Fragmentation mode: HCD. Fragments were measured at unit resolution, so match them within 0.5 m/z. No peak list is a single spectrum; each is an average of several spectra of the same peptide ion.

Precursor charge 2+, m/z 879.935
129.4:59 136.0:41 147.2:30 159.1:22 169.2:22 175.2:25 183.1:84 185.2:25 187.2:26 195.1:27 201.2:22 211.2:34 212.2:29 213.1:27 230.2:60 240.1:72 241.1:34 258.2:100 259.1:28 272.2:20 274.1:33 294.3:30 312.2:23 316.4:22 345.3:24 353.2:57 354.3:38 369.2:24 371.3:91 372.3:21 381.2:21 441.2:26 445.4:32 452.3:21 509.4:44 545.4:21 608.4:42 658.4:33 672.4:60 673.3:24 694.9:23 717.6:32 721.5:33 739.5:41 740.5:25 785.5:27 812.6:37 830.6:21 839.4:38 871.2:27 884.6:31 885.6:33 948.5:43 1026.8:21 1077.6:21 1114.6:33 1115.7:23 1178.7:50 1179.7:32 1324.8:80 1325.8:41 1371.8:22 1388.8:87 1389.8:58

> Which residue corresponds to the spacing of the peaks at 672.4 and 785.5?
A residue mass of 113.1, that of leucine or isoleucine (L/I), matches the observed gap of 113.1.

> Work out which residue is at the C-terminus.
It is lysine (K).

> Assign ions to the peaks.
147.2 is y1, 381.2 is y3, 452.3 is y4, 509.4 is y5, 672.4 is y6, 785.5 is y7, 948.5 is y8, 1077.6 is y9, 1178.7 is y10, 1388.8 is y12, 694.9 is y12^2, 258.2 is b2, 371.3 is b3, 1371.8 is y12-NH3, 240.1 is b2-H2O, 353.2 is b3-H2O, 230.2 is a2, 871.2 is prec-H2O^2, 136.0 is Y immonium, 372.3 is b3+i, 673.3 is y6+i, 1179.7 is y10+i, 1389.8 is y12+i

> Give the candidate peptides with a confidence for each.
* QELPITEYIYGAM[Oxidation]SK (confidence 98%)

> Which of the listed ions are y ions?
y1, y3, y4, y5, y6, y7, y8, y9, y10 and y12.

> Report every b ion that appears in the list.
b2 and b3.